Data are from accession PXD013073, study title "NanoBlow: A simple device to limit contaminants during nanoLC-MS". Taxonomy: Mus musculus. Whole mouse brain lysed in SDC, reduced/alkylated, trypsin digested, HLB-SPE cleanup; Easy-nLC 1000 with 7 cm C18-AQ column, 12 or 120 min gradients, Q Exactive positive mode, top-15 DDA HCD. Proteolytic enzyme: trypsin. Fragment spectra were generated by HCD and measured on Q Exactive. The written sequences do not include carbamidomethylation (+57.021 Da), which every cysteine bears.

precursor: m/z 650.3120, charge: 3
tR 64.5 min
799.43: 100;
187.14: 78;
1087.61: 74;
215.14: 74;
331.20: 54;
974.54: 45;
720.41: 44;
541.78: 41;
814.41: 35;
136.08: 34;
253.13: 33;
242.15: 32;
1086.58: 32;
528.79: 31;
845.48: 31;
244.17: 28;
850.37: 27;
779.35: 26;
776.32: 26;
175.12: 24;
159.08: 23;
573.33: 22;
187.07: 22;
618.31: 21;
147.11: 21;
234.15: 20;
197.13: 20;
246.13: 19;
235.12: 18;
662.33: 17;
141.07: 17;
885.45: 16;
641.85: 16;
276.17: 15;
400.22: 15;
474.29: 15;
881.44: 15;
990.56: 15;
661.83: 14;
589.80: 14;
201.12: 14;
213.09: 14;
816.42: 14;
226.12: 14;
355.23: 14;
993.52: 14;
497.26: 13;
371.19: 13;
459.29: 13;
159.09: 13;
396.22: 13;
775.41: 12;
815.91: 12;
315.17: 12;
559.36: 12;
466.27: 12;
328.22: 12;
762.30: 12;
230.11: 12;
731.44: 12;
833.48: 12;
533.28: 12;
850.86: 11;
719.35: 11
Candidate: HDFLNSGGGACLFNKPSK (confidence 99%)
Modifications: only the fixed ones
Formula: C85H129N25O26S
Mass error: -6.1 ppm
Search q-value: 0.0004
Protein: Disintegrin and metalloproteinase domain-containing protein 22 (Adam22, Q9R1V6)
Protein's organism: Mus musculus
Termini: one end was not made by the enzyme
Residues the ladder does not order: H1-N5, G8-A10
Ions assigned:
y1	147.11
y2	234.15
y3	331.20
y4	459.29
y8(2+)	497.26
y5	573.33
y11(2+)	589.80
y12(2+)	618.31
y13(2+)	661.83
y13(2+) M+1	662.33
y6	720.41
y7	833.48
y8	993.52